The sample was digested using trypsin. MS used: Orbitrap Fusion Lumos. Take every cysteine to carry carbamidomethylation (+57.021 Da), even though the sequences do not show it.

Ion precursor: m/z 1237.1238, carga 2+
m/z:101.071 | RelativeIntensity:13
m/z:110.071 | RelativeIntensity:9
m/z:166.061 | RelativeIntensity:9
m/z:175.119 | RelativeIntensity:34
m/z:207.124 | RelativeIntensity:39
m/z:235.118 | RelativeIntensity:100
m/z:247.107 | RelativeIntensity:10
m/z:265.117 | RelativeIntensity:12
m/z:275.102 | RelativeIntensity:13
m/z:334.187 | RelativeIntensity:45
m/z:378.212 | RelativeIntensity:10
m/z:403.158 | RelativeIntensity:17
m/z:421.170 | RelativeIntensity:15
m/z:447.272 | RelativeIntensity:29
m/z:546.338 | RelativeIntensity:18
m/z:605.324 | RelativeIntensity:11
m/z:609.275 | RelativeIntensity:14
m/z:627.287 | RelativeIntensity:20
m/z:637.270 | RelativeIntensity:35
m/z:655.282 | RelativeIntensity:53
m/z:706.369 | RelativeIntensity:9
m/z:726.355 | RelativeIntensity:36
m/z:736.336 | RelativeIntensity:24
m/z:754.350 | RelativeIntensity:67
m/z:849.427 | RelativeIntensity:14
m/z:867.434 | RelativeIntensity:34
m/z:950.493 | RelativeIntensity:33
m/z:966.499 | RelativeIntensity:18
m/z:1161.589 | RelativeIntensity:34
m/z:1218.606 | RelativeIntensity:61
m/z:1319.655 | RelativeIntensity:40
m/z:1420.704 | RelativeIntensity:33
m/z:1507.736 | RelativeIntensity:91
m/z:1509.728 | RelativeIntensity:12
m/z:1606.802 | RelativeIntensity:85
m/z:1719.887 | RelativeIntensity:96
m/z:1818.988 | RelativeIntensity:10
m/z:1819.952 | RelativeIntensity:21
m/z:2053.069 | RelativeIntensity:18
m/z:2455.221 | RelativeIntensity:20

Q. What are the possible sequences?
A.
1. EYQPHVIVSTTGPNPFTTLTDR (secure)

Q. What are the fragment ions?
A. 101.071 = Q immonium, 110.071 = H immonium, 175.119 = y1, 207.124 = internal PH-CO, 235.118 = internal PH, 265.117 = a2, 275.102 = b2-H2O, 334.187 = internal PHV, 403.158 = b3-H2O, 421.170 = b3, 447.272 = internal PHVI, 546.338 = internal PHVIV, 605.324 = y5, 627.287 = a5, 637.270 = b5-H2O, 655.282 = b5, 706.369 = y6, 726.355 = a6, 736.336 = b6-H2O, 754.350 = b6, 849.427 = b7-H2O, 867.434 = b7, 950.493 = y8, 966.499 = b8, 1161.589 = y10, 1218.606 = y11, 1319.655 = y12, 1420.704 = y13, 1507.736 = y14, 1606.802 = y15, 1719.887 = y16, 2053.069 = y19

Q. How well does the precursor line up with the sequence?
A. Calculated m/z 1237.1215 implies an error of +1.8 ppm.